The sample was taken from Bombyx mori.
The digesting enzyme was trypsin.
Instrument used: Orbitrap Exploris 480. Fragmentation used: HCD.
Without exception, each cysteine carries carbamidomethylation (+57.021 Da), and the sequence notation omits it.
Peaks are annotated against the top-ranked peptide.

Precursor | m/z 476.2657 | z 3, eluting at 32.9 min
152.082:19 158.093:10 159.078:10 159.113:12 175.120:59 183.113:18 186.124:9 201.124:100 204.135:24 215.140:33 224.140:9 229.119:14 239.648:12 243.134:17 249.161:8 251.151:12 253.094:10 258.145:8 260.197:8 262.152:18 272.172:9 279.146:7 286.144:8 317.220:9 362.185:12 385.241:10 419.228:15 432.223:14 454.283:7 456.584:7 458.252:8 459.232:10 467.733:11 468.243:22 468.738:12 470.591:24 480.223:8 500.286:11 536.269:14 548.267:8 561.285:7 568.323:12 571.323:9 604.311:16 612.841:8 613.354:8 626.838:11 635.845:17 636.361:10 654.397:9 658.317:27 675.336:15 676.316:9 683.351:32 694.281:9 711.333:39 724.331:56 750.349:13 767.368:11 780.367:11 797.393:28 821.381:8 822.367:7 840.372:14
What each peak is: [(175.12, "y1 +R"), (432.22, "y3 +QE"), (658.32, "y5 +PE"), (571.32, "y9++"), (635.85, "y10++ +E"), (500.29, "b4"), (385.24, "b6++ +IR"), (626.84, "b10++"), (158.09, "y1-NH3"), (797.39, "y6-NH3"), (470.59, "p-NH3+++")]
Best candidate: REITIRPEQER
Probability correct: 0.99
Modifications: none
Mass error: +4.5 ppm
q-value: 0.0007
Observed mass: 1425.775 Da
Stretches of unproven order: I3-T4, I5-R6, P7-E8, Q9-E10